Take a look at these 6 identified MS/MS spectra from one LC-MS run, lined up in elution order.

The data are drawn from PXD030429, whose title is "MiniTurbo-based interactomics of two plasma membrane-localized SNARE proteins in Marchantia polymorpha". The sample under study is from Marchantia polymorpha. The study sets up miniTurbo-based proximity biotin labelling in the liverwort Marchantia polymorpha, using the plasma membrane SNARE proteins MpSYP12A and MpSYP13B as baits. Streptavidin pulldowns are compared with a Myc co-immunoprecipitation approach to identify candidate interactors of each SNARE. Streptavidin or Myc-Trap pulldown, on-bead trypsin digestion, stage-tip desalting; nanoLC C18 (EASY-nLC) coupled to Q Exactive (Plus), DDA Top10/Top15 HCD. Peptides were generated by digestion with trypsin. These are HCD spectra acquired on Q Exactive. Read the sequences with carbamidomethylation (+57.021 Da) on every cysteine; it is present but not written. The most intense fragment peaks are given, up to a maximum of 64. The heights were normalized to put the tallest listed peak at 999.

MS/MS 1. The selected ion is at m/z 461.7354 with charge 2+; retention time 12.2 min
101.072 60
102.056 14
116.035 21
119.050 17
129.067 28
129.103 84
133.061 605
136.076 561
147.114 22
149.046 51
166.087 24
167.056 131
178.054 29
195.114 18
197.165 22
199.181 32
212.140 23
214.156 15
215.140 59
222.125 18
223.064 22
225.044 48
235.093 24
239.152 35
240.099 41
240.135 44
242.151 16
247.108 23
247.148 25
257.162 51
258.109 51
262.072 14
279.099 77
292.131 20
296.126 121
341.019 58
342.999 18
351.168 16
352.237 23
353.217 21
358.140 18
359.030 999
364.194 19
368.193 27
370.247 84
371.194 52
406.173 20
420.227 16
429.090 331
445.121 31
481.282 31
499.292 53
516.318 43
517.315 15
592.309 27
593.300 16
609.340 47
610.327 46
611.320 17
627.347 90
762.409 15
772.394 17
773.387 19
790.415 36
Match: KQIEQYN
Confidence: 0.98
Formula: C40H63N11O14; Intensity explained: 48%; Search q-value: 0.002; Species: Marchantia polymorpha; Precursor neutral mass: 921.456 Da
Peak annotations:
101.072 60 Q immonium
102.056 14 E immonium
116.035 21 y1-NH3
119.050 17 ?
129.067 28 ?
129.103 84 ?
133.061 605 y1
136.076 561 Y immonium
147.114 22 ?
149.046 51 ?
166.087 24 ?
167.056 131 ?
178.054 29 ?
195.114 18 ?
197.165 22 ?
199.181 32 ?
212.140 23 ?
214.156 15 int QI-CO
215.140 59 ?
222.125 18 ?
223.064 22 ?
225.044 48 ?
235.093 24 ?
239.152 35 b2-H2O
240.099 41 int EQ-H2O
240.135 44 b2-NH3
242.151 16 int QI
247.108 23 ?
247.148 25 ?
257.162 51 b2
258.109 51 int EQ
262.072 14 ?
279.099 77 y2-NH3
292.131 20 int QY
296.126 121 y2
341.019 58 ?
342.999 18 ?
351.168 16 ?
352.237 23 b3-H2O
353.217 21 b3-NH3
358.140 18 ?
359.030 999 ?
364.194 19 ?
368.193 27 ?
370.247 84 b3
371.194 52 int QIE
406.173 20 y3-H2O
420.227 16 ?
429.090 331 ?
445.121 31 ?
481.282 31 b4-H2O
499.292 53 b4
516.318 43 ?
517.315 15 ?
592.309 27 ?
593.300 16 ?
609.340 47 b5-H2O
610.327 46 b5-NH3
611.320 17 ?
627.347 90 b5
762.409 15 ?
772.394 17 ?
773.387 19 b6-NH3
790.415 36 b6

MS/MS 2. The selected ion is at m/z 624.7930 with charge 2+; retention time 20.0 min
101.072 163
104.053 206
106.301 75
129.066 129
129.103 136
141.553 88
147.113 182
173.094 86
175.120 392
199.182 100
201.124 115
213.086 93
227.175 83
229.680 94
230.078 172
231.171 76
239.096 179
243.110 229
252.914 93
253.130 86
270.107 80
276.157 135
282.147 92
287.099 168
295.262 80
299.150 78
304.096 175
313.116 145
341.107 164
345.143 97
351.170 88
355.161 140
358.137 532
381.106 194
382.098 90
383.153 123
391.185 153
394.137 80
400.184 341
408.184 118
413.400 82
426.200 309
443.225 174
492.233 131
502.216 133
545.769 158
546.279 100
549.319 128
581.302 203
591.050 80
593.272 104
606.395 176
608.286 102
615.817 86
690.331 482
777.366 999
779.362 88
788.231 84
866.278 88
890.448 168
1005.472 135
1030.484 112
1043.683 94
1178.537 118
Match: AGNDISPTTDEK with an M+1 precursor
Confidence: 0.99
Formula: C50H82N14O23; Intensity explained: 43%; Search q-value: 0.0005; Species: Marchantia polymorpha; Precursor neutral mass: 1247.571 Da (M+1 peak)
Peak annotations:
101.072 163 a2
104.053 206 ?
106.301 75 ?
129.066 129 b2
129.103 136 y1-H2O
141.553 88 ?
147.113 182 y1
173.094 86 ?
175.120 392 ?
199.182 100 ?
201.124 115 ?
213.086 93 ?
227.175 83 ?
229.680 94 ?
230.078 172 ?
231.171 76 ?
239.096 179 ?
243.110 229 b3
252.914 93 ?
253.130 86 ?
270.107 80 ?
276.157 135 y2
282.147 92 ?
287.099 168 int GND
295.262 80 ?
299.150 78 ?
304.096 175 ?
313.116 145 ?
341.107 164 b4-NH3
345.143 97 ?
351.170 88 ?
355.161 140 ?
358.137 532 b4
381.106 194 ?
382.098 90 ?
383.153 123 ?
391.185 153 y3
394.137 80 ?
400.184 341 int GNDI
408.184 118 ?
413.400 82 ?
426.200 309 ?
443.225 174 ?
492.233 131 y4
502.216 133 ?
545.769 158 ?
546.279 100 ?
549.319 128 ?
581.302 203 ?
591.050 80 ?
593.272 104 y5
606.395 176 ?
608.286 102 ?
615.817 86 ?
690.331 482 y6
777.366 999 y7
779.362 88 ?
788.231 84 ?
866.278 88 ?
890.448 168 y8
1005.472 135 y9
1030.484 112 ?
1043.683 94 ?
1178.537 118 ?

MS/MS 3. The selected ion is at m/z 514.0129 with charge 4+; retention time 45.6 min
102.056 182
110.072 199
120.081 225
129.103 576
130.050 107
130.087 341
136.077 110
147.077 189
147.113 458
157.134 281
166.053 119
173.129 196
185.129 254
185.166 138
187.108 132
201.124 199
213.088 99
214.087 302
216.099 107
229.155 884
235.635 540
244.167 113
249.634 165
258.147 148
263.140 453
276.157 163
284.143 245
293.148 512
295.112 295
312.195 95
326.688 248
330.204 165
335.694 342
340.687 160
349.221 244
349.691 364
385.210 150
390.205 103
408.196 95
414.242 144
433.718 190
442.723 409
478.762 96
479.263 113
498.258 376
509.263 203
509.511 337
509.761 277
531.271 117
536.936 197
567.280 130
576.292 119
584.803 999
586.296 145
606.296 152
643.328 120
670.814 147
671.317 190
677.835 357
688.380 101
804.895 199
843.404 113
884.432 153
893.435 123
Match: FRGHSLADPDELRNPAEK with an M+1 precursor
Confidence: 0.99
Formula: C88H138N28O29; Intensity explained: 61%; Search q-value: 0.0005; Species: Marchantia polymorpha; Precursor neutral mass: 2052.022 Da (M+1 peak)
Peak annotations:
102.056 182 E immonium
110.072 199 H immonium
120.081 225 F immonium
129.103 576 y1-H2O
130.050 107 ?
130.087 341 y1-NH3
136.077 110 ?
147.077 189 ?
147.113 458 y1
157.134 281 int LA-CO
166.053 119 ?
173.129 196 int SL-CO
185.129 254 int LA
185.166 138 ?
187.108 132 ?
201.124 199 int SL
213.088 99 int DP
214.087 302 ?
216.099 107 ?
229.155 884 ?
235.635 540 ?
244.167 113 ?
249.634 165 b4^2
258.147 148 y2-H2O
263.140 453 ?
276.157 163 y2
284.143 245 b5-H2O^2
293.148 512 b5^2
295.112 295 ?
312.195 95 ?
326.688 248 ?
330.204 165 ?
335.694 342 ?
340.687 160 b6-H2O^2
349.221 244 ?
349.691 364 b6^2
385.210 150 b7^2
390.205 103 y10^3
408.196 95 ?
414.242 144 y7^2
433.718 190 b8-H2O^2
442.723 409 b8^2
478.762 96 y8^2
479.263 113 y8^2+i
498.258 376 b4
509.263 203 precursor-H2O^4
509.511 337 precursor-NH3^4
509.761 277 precursor-NH3^4+i
531.271 117 ?
536.936 197 b14^3
567.280 130 b5-H2O
576.292 119 y10-NH3^2
584.803 999 y10^2
586.296 145 ?
606.296 152 ?
643.328 120 ?
670.814 147 ?
671.317 190 ?
677.835 357 y12^2
688.380 101 ?
804.895 199 b14^2
843.404 113 ?
884.432 153 b8
893.435 123 ?

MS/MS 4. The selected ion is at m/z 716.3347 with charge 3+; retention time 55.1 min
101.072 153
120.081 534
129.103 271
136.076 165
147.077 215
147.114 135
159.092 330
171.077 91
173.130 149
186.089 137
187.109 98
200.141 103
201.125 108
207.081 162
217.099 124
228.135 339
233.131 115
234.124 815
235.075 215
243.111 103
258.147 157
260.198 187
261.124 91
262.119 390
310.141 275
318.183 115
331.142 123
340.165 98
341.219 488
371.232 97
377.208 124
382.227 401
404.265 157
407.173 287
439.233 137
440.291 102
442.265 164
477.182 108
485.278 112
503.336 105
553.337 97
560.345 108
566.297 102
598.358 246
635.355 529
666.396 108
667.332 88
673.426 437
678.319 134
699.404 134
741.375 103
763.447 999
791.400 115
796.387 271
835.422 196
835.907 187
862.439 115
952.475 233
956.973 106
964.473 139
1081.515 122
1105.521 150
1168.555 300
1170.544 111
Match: M[Oxidation]SGNASTFGGQDDVPYVTRK with an M+1 precursor
Confidence: 0.90
Formula: C90H140N26O33S; Intensity explained: 33%; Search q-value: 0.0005; Species: Marchantia polymorpha; Precursor neutral mass: 2145.982 Da (M+1 peak)
Peak annotations:
101.072 153 Q immonium
120.081 534 F immonium
129.103 271 y1-H2O
136.076 165 Y immonium
147.077 215 ?
147.114 135 y1
159.092 330 ?
171.077 91 b2-CH4SO
173.130 149 ?
186.089 137 ?
187.109 98 ?
200.141 103 ?
201.125 108 ?
207.081 162 a2
217.099 124 ?
228.135 339 ?
233.131 115 ?
234.124 815 ?
235.075 215 b2
243.111 103 int GNA
258.147 157 ?
260.198 187 ?
261.124 91 ?
262.119 390 int FGG
310.141 275 ?
318.183 115 ?
331.142 123 ?
340.165 98 ?
341.219 488 ?
371.232 97 ?
377.208 124 ?
382.227 401 y6^2
404.265 157 y3
407.173 287 ?
439.233 137 ?
440.291 102 ?
442.265 164 ?
477.182 108 b5
485.278 112 ?
503.336 105 y4
553.337 97 ?
560.345 108 ?
566.297 102 ?
598.358 246 ?
635.355 529 ?
666.396 108 y5
667.332 88 ?
673.426 437 ?
678.319 134 ?
699.404 134 ?
741.375 103 y13^2
763.447 999 y6
791.400 115 ?
796.387 271 ?
835.422 196 y15^2
835.907 187 ?
862.439 115 ?
952.475 233 ?
956.973 106 ?
964.473 139 ?
1081.515 122 ?
1105.521 150 ?
1168.555 300 ?
1170.544 111 ?

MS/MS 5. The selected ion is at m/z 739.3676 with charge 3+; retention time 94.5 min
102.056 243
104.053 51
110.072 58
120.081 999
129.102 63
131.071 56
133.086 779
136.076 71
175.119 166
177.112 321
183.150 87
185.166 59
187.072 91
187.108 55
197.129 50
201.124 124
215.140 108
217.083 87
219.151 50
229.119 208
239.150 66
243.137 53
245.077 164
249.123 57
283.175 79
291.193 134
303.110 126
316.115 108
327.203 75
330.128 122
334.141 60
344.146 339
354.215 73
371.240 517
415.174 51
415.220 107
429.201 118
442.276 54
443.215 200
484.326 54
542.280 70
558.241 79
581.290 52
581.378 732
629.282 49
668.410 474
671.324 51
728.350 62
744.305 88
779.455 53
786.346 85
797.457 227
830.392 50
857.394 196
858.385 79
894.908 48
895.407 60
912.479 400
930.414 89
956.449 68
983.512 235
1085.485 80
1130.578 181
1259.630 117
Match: IDDVVEDAVEFADESPLPVR with an M+1 precursor
Confidence: 0.99
Formula: C97H151N23O36; Intensity explained: 69%; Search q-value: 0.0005; Species: Marchantia polymorpha; Precursor neutral mass: 2215.081 Da (M+1 peak)
Peak annotations:
102.056 243 E immonium
104.053 51 ?
110.072 58 ?
120.081 999 F immonium
129.102 63 ?
131.071 56 ?
133.086 779 ?
136.076 71 ?
175.119 166 y1
177.112 321 ?
183.150 87 ?
185.166 59 ?
187.072 91 int DA
187.108 55 ?
197.129 50 int PV
201.124 124 a2
215.140 108 ?
217.083 87 int ES
219.151 50 ?
229.119 208 b2
239.150 66 ?
243.137 53 ?
245.077 164 int ED
249.123 57 ?
283.175 79 ?
291.193 134 y5^2
303.110 126 ?
316.115 108 int EDA
327.203 75 ?
330.128 122 int DDV
334.141 60 int FAD
344.146 339 b3
354.215 73 y3-NH3
371.240 517 y3
415.174 51 ?
415.220 107 a4
429.201 118 int DDVV
442.276 54 ?
443.215 200 b4
484.326 54 y4
542.280 70 b5
558.241 79 ?
581.290 52 ?
581.378 732 y5
629.282 49 ?
668.410 474 y6
671.324 51 b6
728.350 62 ?
744.305 88 ?
779.455 53 ?
786.346 85 b7
797.457 227 y7
830.392 50 ?
857.394 196 b8
858.385 79 ?
894.908 48 ?
895.407 60 ?
912.479 400 y8
930.414 89 ?
956.449 68 b9
983.512 235 y9
1085.485 80 ?
1130.578 181 y10
1259.630 117 y11

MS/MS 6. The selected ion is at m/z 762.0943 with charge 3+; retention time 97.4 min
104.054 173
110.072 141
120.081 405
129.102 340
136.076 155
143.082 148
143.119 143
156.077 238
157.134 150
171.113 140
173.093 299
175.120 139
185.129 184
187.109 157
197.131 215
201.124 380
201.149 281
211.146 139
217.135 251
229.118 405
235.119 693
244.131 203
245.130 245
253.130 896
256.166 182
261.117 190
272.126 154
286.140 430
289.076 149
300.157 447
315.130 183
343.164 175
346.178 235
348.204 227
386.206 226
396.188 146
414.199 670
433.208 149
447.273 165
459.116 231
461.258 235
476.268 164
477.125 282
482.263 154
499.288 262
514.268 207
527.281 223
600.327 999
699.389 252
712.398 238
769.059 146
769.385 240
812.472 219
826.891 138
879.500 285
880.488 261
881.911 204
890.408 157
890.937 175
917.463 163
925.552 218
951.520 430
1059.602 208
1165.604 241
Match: AAIDGVPFTSVTSLLIVPHLPH
Confidence: 0.90
Formula: C107H170N26O29; Intensity explained: 42%; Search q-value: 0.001; Precursor neutral mass: 2283.261 Da
Peak annotations:
104.054 173 ?
110.072 141 H immonium
120.081 405 F immonium
129.102 340 ?
136.076 155 ?
143.082 148 b2
143.119 143 ?
156.077 238 y1
157.134 150 ?
171.113 140 ?
173.093 299 ?
175.120 139 ?
185.129 184 ?
187.109 157 ?
197.131 215 ?
201.124 380 ?
201.149 281 ?
211.146 139 ?
217.135 251 ?
229.118 405 ?
235.119 693 y2-H2O
244.131 203 ?
245.130 245 ?
253.130 896 y2
256.166 182 b3
261.117 190 ?
272.126 154 int DGV
286.140 430 int IDG
289.076 149 ?
300.157 447 int AID
315.130 183 ?
343.164 175 ?
346.178 235 int PFT
348.204 227 y3-H2O
386.206 226 ?
396.188 146 ?
414.199 670 ?
433.208 149 int PFTS
447.273 165 int IVPH
459.116 231 ?
461.258 235 ?
476.268 164 ?
477.125 282 ?
482.263 154 ?
499.288 262 a6
514.268 207 ?
527.281 223 b6
600.327 999 y5
699.389 252 y6
712.398 238 ?
769.059 146 ?
769.385 240 ?
812.472 219 y7
826.891 138 ?
879.500 285 y16^2
880.488 261 ?
881.911 204 ?
890.408 157 ?
890.937 175 ?
917.463 163 ?
925.552 218 y8
951.520 430 ?
1059.602 208 ?
1165.604 241 ?